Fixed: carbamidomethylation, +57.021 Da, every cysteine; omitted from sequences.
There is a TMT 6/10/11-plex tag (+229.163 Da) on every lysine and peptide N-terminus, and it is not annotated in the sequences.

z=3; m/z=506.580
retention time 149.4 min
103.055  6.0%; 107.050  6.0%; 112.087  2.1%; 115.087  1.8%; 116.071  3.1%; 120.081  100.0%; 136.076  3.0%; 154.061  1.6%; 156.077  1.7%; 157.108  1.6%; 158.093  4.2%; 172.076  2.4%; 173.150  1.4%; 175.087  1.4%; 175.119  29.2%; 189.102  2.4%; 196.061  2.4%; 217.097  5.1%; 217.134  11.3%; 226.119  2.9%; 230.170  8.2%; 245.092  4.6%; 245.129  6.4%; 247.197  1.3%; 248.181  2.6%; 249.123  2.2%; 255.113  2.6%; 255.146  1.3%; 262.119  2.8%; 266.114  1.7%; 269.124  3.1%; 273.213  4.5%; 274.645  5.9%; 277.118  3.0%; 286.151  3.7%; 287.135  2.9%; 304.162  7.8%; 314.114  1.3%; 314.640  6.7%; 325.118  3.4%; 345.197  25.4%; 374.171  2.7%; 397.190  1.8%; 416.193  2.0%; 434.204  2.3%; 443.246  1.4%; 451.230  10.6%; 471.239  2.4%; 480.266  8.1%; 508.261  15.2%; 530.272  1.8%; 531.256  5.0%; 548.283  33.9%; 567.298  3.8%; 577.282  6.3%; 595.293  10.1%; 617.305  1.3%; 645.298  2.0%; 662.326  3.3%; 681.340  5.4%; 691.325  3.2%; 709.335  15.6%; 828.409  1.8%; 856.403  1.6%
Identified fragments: 175.119 -> y1+ +R, 304.162 -> y2+ +E, 451.230 -> y3+ +F, 226.119 -> y3++, 548.283 -> y4+ +P, 274.645 -> y4++, 662.326 -> y5+ +N, 345.197 -> b1+ +D, 508.261 -> b2+ +Y, 595.293 -> b3+ +S, 709.335 -> b4+ +N, 856.403 -> b5+ +F, 157.108 -> y1-H2O+, 158.093 -> y1-NH3+, 286.151 -> y2-H2O+, 287.135 -> y2-NH3+, 434.204 -> y3-NH3+, 530.272 -> y4-H2O+, 531.256 -> y4-NH3+, 645.298 -> y5-NH3+, 577.282 -> b3-H2O+, 691.325 -> b4-H2O+, 480.266 -> a2+, 567.298 -> a3+, 681.340 -> a4+, 828.409 -> a5+, 217.134 -> PF-CO internal, 245.129 -> PF internal, 249.123 -> FE-CO internal, 262.119 -> NF internal, 277.118 -> FE internal, 374.171 -> PFE internal, 112.087 -> immonium R-NH3, 120.081 -> immonium F, 136.076 -> immonium Y, 230.170 -> whole tag
Candidate: DYSNFNPFER [99%]
Mods: only the fixed ones
Monoisotopic mass: 1516.7149 Da
Explained intensity: 82%
Backbone bonds with an ion: 9 of 9
Observed mass: 1516.718 Da
Residues whose order the peaks leave open: none

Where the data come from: Source species: Emiliania huxleyi. The protein sample was treated with trypsin for digestion. Acquisition details: instrument Q Exactive HF, fragmentation HCD.